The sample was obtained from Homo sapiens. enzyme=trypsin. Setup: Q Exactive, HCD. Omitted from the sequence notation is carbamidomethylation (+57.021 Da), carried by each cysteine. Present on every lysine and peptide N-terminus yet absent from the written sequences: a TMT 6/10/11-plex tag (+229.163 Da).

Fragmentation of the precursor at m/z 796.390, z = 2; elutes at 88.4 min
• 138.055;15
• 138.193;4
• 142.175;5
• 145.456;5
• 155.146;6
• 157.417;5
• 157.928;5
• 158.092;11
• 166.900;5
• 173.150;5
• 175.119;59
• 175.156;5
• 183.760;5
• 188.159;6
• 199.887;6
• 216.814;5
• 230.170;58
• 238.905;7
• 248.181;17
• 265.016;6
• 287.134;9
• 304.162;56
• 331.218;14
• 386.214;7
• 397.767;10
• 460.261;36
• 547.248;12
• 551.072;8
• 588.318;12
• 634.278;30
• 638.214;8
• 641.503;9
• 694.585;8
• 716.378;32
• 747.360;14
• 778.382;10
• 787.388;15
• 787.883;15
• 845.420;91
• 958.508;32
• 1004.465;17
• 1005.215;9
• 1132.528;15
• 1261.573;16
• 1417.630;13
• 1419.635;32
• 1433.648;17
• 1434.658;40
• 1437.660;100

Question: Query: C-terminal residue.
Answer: Arginine (R).

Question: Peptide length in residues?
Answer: Its length is 12 residues.

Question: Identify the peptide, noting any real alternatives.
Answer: TEQGAELSNEER
Posterior probability: 0.99

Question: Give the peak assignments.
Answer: 158.092 (y1-NH3); 175.119 (y1); 230.170 (whole tag); 287.134 (y2-NH3); 304.162 (y2); 331.218 (b1); 460.261 (b2); 547.248 (y4); 588.318 (b3); 634.278 (y5); 716.378 (b5); 747.360 (y6); 787.388 (precursor-H2O^2); 787.883 (precursor-NH3^2); 845.420 (b6); 958.508 (b7); 1004.465 (y9); 1132.528 (y10); 1261.573 (y11)

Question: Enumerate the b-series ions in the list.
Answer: b1, b2, b3, b5, b6 and b7.

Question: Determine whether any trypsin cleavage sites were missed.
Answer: No, none.

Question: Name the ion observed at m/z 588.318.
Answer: Identity of m/z 588.318: b3 - the first 3 residues (TEQ), charge 1+.

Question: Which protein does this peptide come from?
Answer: 14-3-3 protein theta (YWHAQ, P27348), residues 30 to 41 (shared; other genes: 1).